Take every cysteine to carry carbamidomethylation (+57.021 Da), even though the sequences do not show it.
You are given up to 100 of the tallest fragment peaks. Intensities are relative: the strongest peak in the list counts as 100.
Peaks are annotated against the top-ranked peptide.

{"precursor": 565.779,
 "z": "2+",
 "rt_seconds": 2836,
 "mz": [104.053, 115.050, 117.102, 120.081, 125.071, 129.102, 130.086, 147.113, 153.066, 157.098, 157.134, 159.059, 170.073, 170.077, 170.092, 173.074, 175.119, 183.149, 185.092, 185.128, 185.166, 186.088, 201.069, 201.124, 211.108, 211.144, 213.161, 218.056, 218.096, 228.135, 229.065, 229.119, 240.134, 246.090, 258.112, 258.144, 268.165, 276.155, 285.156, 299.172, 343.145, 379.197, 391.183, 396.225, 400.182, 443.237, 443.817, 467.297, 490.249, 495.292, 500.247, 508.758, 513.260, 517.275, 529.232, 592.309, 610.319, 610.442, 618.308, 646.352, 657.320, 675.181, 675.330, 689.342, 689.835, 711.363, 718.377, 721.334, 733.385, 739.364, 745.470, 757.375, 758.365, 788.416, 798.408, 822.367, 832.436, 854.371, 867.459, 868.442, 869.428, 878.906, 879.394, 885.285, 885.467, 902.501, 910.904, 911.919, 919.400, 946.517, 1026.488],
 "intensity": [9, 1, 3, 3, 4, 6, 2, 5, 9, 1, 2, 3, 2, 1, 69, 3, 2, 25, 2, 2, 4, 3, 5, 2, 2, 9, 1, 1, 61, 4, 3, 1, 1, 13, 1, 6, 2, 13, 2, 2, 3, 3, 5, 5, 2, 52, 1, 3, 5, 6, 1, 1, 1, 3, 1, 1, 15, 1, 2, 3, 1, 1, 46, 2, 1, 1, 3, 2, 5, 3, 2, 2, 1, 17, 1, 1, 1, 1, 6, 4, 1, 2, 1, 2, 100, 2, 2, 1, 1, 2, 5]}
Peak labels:
- y1+, 147.113
- y2+, 276.155
- y3+, 391.183
- y4+, 490.249
- y5+, 618.308
- y6+, 675.330
- y7+, 788.416
- y8+, 885.467
- y8++, 443.237
- y9++, 508.758
- b2+, 246.090
- b3+, 343.145
- y1-H2O+, 129.102
- y1-NH3+, 130.086
- y2-H2O+, 258.144
- y6-H2O+, 657.320
- y8-H2O+, 867.459
- y8-NH3+, 868.442
- y9-NH3++, 500.247
- b2-NH3+, 229.065
- a2+, 218.096
- internal PI-CO, 183.149
- internal GQ, 186.088
- internal PI, 211.144
- internal QV, 228.135
- internal PIG, 268.165
- internal GQV, 285.156
- internal IGQ, 299.172
- internal PIGQ, 396.225
- internal GQVD, 400.182
- internal PIGQV, 495.292
- internal PIGQVD, 610.319
- immonium M, 104.053
Candidate sequences:
  NMPIGQVDEK - near certain, 99%
Modified residues: none; Chemical formula: C47H79N13O17S; Calculated mass: 1129.5438 Da; Intensity explained: 70%; Cleavages seen: 9 of 9; Neutral mass: 1129.543 Da

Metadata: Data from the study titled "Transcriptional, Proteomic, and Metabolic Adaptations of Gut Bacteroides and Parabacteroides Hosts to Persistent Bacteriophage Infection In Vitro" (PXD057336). Peptides were produced with trypsin as the protease. Instrument and fragmentation method: Orbitrap Exploris 480, HCD.